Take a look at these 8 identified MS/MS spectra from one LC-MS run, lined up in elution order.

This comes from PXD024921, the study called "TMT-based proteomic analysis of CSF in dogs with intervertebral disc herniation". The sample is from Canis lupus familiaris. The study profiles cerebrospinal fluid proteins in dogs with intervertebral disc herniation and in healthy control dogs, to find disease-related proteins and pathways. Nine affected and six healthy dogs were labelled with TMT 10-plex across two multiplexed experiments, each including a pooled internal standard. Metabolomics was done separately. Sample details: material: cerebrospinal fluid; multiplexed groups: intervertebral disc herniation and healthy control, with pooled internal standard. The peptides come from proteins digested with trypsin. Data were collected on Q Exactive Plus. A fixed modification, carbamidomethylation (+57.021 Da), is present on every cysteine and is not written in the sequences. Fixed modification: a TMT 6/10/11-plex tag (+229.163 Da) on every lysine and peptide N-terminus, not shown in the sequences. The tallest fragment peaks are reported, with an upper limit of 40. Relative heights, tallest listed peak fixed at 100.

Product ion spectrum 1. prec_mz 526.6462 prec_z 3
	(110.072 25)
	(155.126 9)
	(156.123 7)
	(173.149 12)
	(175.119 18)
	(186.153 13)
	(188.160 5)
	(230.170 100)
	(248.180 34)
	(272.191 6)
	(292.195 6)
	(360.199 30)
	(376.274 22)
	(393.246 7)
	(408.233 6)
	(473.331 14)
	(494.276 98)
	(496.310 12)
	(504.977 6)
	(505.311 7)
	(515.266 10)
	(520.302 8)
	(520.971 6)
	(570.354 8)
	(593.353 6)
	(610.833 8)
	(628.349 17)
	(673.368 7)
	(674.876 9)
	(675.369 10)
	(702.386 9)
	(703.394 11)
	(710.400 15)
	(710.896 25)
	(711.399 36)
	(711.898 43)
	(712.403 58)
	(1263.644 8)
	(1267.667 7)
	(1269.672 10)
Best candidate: YKEEGHK [highly likely]
Precursor mass error: -0.9 ppm
Share of listed intensity explained: 24%
Residues whose order the peaks leave open: K2-E4, G5-H6
Peak assignments: y1 at 376.27 | y3 at 570.35 | y6++ at 593.35 | y2-NH3 at 496.31 | precursor-NH3+++ at 520.97 | immonium H at 110.07 | intact tag at 230.17

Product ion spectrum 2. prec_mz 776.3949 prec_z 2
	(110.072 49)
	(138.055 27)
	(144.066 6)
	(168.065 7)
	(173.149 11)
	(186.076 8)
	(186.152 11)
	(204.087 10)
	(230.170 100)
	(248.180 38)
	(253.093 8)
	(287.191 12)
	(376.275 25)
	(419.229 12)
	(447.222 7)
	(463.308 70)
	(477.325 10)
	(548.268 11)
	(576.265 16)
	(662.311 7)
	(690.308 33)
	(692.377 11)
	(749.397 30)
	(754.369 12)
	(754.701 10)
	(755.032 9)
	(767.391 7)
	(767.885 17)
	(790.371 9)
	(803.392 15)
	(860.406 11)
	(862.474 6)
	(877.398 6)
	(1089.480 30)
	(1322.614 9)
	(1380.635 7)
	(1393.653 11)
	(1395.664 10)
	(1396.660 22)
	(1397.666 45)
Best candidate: GCENIGGGDSK [almost certain]
Precursor mass error: -0.8 ppm
Share of listed intensity explained: 56%
Residues whose order the peaks leave open: G7-D9
Peak assignments: y1 at 376.28 | y2 at 463.31 | y5 at 692.38 | y6 at 749.40 | y7 at 862.47 | b1 at 287.19 | b2 at 447.22 | b3 at 576.27 | b4 at 690.31 | b5 at 803.39 | b6 at 860.41 | b9 at 1089.48 | a2 at 419.23 | a3 at 548.27 | a4 at 662.31 | precursor-H2O++ at 767.39 | precursor-NH3++ at 767.89 | intact tag at 230.17

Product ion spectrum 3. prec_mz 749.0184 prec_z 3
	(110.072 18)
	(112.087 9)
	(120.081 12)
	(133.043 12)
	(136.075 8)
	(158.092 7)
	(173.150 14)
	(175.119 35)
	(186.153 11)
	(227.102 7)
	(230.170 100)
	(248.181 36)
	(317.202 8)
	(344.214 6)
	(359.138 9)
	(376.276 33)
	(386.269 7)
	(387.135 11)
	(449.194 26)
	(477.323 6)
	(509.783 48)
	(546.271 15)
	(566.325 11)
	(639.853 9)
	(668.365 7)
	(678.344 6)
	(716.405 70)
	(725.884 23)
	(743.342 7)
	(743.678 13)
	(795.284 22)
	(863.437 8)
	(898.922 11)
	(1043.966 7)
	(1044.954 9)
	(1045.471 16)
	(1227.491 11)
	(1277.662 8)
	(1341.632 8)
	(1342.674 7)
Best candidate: NSDKDIFGDACDNCR [almost certain]
Precursor mass error: +1.3 ppm
Share of listed intensity explained: 56%
Residues whose order the peaks leave open: S2-D3, K4-D5, A10-D12, N13-C14
Peak assignments: y1 at 175.12 | y3 at 449.19 | y6 at 795.28 | y10 at 1227.49 | b1 at 344.21 | b3 at 546.27 | b5++ at 509.78 | b6++ at 566.33 | b7++ at 639.85 | b8++ at 668.37 | b9++ at 725.88 | b12++ at 898.92 | y1-NH3 at 158.09 | precursor-NH3+++ at 743.34 | immonium R-NH3 at 112.09 | immonium F at 120.08 | immonium C(cam) at 133.04 | intact tag at 230.17 | precursor-NH3+++ M+1 at 743.68

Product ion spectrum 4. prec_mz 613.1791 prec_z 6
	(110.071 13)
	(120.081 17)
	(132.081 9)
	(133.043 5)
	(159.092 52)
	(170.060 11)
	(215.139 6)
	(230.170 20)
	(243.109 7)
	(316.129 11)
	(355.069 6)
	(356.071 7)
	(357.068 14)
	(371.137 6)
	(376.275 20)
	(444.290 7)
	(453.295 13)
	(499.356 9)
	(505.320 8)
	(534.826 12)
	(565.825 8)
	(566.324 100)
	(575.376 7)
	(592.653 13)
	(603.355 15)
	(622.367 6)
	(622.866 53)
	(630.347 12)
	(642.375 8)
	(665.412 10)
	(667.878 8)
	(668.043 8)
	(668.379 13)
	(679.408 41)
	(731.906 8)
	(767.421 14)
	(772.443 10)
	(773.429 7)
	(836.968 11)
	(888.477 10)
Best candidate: SVGGKEDLIWELLNQAQEHYGKDK [almost certain]
Precursor mass error: +0.6 ppm
Share of listed intensity explained: 77%
Residues whose order the peaks leave open: S1-K5, E6-D7, N14-Q15, G21-D23
Peak assignments: y1 at 376.28 | y4++ at 453.30 | y5++ at 534.83 | y6++ at 603.36 | y7++ at 667.88 | y8++ at 731.91 | y9++ at 767.42 | y11++ at 888.48 | y11+++ at 592.65 | y12+++ at 630.35 | y13+++ at 668.04 | b5++ at 444.29 | b7++ at 566.32 | b8++ at 622.87 | b9++ at 679.41 | b10++ at 772.44 | b11++ at 836.97 | int(NQ) at 243.11 | int(WE) at 316.13 | immonium H at 110.07 | immonium W at 159.09 | intact tag at 230.17 | y13+++ M+1 at 668.38

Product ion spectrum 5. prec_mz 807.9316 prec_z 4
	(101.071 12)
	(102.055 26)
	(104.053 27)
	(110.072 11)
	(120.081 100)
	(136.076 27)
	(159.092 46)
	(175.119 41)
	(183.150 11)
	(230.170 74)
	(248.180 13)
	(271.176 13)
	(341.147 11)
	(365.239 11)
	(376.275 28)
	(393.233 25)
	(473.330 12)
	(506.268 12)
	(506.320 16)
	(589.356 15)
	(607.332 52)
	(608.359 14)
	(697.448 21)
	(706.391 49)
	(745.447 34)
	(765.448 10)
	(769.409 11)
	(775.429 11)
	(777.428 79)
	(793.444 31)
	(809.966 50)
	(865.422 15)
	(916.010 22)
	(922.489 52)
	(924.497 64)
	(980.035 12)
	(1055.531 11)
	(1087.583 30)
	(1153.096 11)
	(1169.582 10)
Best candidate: YLTWEPLKEPDQTNMFAVTSMLR [highly likely]
Precursor mass error: +6.4 ppm
Share of listed intensity explained: 84%
Residues whose order the peaks leave open: T3-W4, P6-K8, P10-D11, V18-L22
Peak assignments: y1 at 175.12 | y6 at 706.39 | y7 at 777.43 | y8 at 924.50 | y9 at 1055.53 | y10 at 1169.58 | b1 at 393.23 | b2 at 506.32 | b4 at 793.44 | b5 at 922.49 | b8++ at 745.45 | b9++ at 809.97 | b11++ at 916.01 | b12++ at 980.04 | b14++ at 1087.58 | b15++ at 1153.10 | y2-NH3 at 271.18 | b3-H2O at 589.36 | b4-H2O at 775.43 | a1 at 365.24 | a4 at 765.45 | int(PDQ) at 341.15 | int(EPLK) at 697.45 | immonium Q at 101.07 | immonium E at 102.06 | immonium M at 104.05 | immonium F at 120.08 | immonium Y at 136.08 | immonium W at 159.09 | intact tag at 230.17

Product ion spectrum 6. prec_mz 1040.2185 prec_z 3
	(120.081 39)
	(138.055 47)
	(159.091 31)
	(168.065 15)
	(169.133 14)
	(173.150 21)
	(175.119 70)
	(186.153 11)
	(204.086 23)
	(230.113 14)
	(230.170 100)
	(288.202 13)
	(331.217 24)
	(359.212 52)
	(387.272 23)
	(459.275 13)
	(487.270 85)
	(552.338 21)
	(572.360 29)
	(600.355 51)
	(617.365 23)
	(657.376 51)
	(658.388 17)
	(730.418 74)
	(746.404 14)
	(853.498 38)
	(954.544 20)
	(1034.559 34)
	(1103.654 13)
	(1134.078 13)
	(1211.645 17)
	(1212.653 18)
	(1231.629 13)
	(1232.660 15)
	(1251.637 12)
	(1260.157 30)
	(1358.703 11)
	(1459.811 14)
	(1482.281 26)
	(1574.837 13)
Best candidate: EQIGPVTQEFWDNLEKETEVLR [almost certain]
Precursor mass error: -1.7 ppm
Share of listed intensity explained: 77%
From protein: Apolipoprotein A-I (APOA1, P02648)
Organism: Canis lupus
Residues whose order the peaks leave open: P5-V6, Q8-E9, W11-D12, N13-E15, T18-E19
Peak assignments: y1 at 175.12 | y2 at 288.20 | y3 at 387.27 | y5 at 617.37 | y6 at 746.40 | y7 at 1103.65 | y7++ at 552.34 | y10++ at 730.42 | y18++ at 1231.63 | y19++ at 1260.16 | b1 at 359.21 | b2 at 487.27 | b3 at 600.36 | b4 at 657.38 | b6 at 853.50 | b7 at 954.54 | b9 at 1211.65 | b10 at 1358.70 | b17++ at 1251.64 | a1 at 331.22 | a2 at 459.28 | a3 at 572.36 | int(TQ) at 230.11 | immonium F at 120.08 | immonium W at 159.09 | intact tag at 230.17 | b9 M+1 at 1212.65

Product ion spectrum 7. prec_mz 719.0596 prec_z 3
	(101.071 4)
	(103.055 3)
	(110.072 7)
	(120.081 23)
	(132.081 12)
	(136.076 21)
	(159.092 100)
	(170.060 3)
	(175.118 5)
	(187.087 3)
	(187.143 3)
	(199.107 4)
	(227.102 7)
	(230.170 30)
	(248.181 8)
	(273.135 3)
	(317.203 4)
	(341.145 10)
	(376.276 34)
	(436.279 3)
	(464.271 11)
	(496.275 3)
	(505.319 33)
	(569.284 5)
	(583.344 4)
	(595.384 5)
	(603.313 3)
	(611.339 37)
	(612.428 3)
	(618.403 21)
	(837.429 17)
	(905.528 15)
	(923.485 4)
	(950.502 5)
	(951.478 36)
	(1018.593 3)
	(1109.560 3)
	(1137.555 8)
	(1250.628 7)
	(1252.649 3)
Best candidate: SFFPENWLWTLEK [almost certain]
Precursor mass error: +0.7 ppm
Share of listed intensity explained: 79%
Residues whose order the peaks leave open: P4-E5, W9-T10
Peak assignments: y1 at 376.28 | y2 at 505.32 | y3 at 618.40 | y5 at 905.53 | b1 at 317.20 | b2 at 464.27 | b3 at 611.34 | b5 at 837.43 | b6 at 951.48 | b7 at 1137.56 | a2 at 436.28 | a3 at 583.34 | a6 at 923.49 | a7 at 1109.56 | int(PE-CO) at 199.11 | int(PE) at 227.10 | int(PEN) at 341.15 | immonium F at 120.08 | immonium W at 159.09 | intact tag at 230.17

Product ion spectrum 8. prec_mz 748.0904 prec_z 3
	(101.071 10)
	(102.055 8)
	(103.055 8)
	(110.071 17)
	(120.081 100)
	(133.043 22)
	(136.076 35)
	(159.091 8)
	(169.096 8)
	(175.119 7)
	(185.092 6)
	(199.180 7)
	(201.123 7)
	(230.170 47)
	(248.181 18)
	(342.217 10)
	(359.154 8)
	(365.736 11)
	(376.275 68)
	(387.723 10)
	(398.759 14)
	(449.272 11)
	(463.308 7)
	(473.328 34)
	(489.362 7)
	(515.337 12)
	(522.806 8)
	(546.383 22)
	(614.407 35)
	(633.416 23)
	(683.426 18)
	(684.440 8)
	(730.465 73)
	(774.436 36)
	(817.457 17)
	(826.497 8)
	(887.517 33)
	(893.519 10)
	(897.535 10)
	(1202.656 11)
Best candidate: ATLVCLISDFYPSGLK [almost certain]
Precursor mass error: +0.4 ppm
Share of listed intensity explained: 69%
Residues whose order the peaks leave open: A1-L3, I7-D9
Peak assignments: y1 at 376.28 | y2 at 489.36 | y3 at 546.38 | y4 at 633.42 | y5 at 730.47 | y5++ at 365.74 | y6 at 893.52 | b3 at 515.34 | b4 at 614.41 | b5 at 774.44 | b6 at 887.52 | b9 at 1202.66 | int(PS) at 185.09 | int(IS) at 201.12 | immonium F at 120.08 | immonium C(cam) at 133.04 | immonium Y at 136.08 | intact tag at 230.17